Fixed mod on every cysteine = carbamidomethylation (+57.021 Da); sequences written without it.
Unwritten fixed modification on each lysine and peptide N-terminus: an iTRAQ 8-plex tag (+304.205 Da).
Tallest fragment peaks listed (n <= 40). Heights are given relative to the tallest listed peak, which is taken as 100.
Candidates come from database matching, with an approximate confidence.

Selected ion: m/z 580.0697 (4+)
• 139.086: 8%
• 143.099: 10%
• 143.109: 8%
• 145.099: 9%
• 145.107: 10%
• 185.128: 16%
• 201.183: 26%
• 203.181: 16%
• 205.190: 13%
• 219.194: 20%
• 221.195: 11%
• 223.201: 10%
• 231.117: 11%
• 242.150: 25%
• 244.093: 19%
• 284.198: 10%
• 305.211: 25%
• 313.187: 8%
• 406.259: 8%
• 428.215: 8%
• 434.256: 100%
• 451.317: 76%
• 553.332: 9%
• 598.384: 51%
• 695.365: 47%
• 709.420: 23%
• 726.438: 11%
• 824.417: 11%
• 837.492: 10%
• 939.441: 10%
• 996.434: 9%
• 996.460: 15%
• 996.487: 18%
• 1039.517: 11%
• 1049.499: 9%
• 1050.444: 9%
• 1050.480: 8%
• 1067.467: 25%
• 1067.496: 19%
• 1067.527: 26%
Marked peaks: 451.317 y1 +K; 598.384 y2 +F; 726.438 y3 +Q; 434.256 b1 +E; 695.365 b3 +FN; 824.417 b4 +E; 939.441 b5 +D; 996.460 b6 +G; 1067.496 b7 +A; 709.420 y3-NH3; 837.492 y4-NH3; 1049.499 b7-H2O; 1050.480 b7-NH3; 406.259 a1; 553.332 a2; 185.128 int(AL); 242.150 int(LQ); 244.093 int(NE); 284.198 int(LAV); 313.187 int(GALA); 305.211 whole tag
Sequence: EFNEDGALAVLQQFK - 0.99
PTMs: only the fixed ones
Molecular formula: C91[13C]14H165N25[15N]2O31
Calculated monoisotopic mass: 2316.2575 Da
Precursor error: -3.4 ppm
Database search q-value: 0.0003
Species: Felis catus
Precursor neutral mass: 2316.250 Da
Order taken from the database: F2-N3, L8-Q12

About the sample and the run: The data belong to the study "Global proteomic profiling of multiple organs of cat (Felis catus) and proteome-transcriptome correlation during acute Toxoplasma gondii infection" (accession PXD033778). The biological source of the sample is Felis catus. Recorded for this sample: time: 7 days post-infection. Peptides were produced with trypsin as the protease. MS instrument: TripleTOF 5600.